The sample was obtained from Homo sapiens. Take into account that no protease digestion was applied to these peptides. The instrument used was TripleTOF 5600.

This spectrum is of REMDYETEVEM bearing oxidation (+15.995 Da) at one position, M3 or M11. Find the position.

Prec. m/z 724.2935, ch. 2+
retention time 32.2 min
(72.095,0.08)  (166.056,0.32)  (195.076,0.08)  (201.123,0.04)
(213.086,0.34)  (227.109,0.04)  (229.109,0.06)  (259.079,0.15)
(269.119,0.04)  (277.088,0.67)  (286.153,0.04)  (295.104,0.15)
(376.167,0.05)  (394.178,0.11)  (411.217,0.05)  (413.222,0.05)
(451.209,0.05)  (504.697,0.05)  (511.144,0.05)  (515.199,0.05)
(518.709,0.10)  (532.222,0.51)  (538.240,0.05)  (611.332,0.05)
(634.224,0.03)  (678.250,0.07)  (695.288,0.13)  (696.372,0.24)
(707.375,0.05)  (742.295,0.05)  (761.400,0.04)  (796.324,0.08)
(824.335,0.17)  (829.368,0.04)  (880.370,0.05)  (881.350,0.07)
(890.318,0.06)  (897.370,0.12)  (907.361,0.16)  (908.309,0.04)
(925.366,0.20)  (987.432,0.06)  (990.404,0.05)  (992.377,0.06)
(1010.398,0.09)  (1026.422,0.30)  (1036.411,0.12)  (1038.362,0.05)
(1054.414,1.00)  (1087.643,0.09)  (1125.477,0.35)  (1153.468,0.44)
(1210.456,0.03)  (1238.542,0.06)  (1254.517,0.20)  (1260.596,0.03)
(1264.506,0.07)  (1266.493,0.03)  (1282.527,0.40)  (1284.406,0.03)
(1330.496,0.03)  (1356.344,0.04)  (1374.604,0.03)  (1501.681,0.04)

The modification resides on M11; written in full, REMDYETEVEM[Oxidation]. b4 at 532.222, b8 at 1054.414 and b9 at 1153.468 will fit M11 but will not fit M3.

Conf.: high
Labelled peaks:
y1: 166.056
y2-H2O: 277.088
b2: 286.153
b4-NH3: 515.199
b8-H2O++: 518.709
b4: 532.222
b5-NH3: 678.250
b5: 695.288
b6: 824.335
b7-H2O: 907.361
b7: 925.366
a8: 1026.422
b8-H2O: 1036.411
b8: 1054.414
b9: 1153.468
b10-H2O: 1264.506
b10: 1282.527